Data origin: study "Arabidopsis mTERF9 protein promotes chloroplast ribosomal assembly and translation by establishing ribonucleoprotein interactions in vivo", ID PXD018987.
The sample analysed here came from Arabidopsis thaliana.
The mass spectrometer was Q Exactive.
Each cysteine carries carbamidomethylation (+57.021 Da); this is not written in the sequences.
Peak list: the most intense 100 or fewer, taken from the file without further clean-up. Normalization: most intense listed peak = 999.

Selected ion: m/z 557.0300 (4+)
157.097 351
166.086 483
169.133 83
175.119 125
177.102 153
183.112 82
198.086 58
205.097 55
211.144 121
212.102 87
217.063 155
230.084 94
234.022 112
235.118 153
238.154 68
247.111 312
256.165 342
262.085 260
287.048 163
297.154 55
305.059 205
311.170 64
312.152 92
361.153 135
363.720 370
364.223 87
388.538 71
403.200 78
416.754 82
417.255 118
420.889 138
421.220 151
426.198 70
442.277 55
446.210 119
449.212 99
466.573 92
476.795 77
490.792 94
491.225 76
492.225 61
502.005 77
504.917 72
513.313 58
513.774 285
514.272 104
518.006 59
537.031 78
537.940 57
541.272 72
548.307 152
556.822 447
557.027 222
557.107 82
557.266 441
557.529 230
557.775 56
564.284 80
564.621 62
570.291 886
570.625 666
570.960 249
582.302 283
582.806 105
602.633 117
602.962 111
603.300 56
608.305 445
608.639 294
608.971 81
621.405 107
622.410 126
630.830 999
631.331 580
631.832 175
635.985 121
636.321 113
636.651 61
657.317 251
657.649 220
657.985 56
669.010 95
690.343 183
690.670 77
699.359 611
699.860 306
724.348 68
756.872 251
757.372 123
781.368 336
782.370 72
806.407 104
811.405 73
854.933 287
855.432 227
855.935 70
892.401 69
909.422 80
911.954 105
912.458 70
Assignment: GVVM[+15.9949]NPVDHPHGGGEGRAPIGR
Chance of being right: 99%
Close rivals: none close
Mods: oxidation on M4
Formula: C93H149N33O29S
Precursor mass error: -0.5 ppm
Intensity explained: 65%
Protein match: Large ribosomal subunit protein uL2cz/uL2cy (rpl2-A, P56791)
Residues: 220-241
Taxon: Arabidopsis thaliana
Order not shown by the fragments: G1-V2, G12-E15, G16-R17, P19-G21
Ion assignments: 157.097 [b2]; 175.119 [y1]; 211.144 [PI internal]; 212.102 [NP internal]; 235.118 [HP internal]; 238.154 [b3-H2O]; 247.111 [VM[+15.9949] internal]; 256.165 [b3]; 262.085 [M[+15.9949]N internal]; 311.170 [NPV internal]; 312.152 [PVD internal]; 361.153 [VM[+15.9949]N internal]; 363.720 [y7^2]; 364.223 [y7^2 13C]; 388.538 [y12^3]; 403.200 [b4]; 420.889 [y13^3]; 421.220 [y13^3 13C]; 426.198 [NPVD internal]; 442.277 [y4]; 449.212 [PVDH internal]; 466.573 [y14^3]; 504.917 [y15^3]; 513.313 [y5]; 513.774 [y11^2]; 514.272 [y11^2 13C]; 518.006 [y20^4]; 537.940 [y16^3]; 557.027 [parent^4]; 570.291 [y17^3]; 570.625 [y17^3 13C]; 570.960 [y17^3 13C2]; 582.302 [y12^2]; 582.806 [y12^2 13C]; 608.305 [y18^3]; 608.639 [y18^3 13C]; 608.971 [y18^3 13C2]; 630.830 [y13^2]; 631.331 [y13^2 13C]; 631.832 [y13^2 13C2]; 690.343 [y20^3]; 690.670 [y20^3 13C]; 699.359 [y14^2]; 699.860 [y14^2 13C]; 756.872 [y15^2]; 757.372 [y15^2 13C]; 806.407 [y16^2]; 854.933 [y17^2]; 855.432 [y17^2 13C]; 855.935 [y17^2 13C2]; 911.954 [y18^2]; 912.458 [y18^2 13C]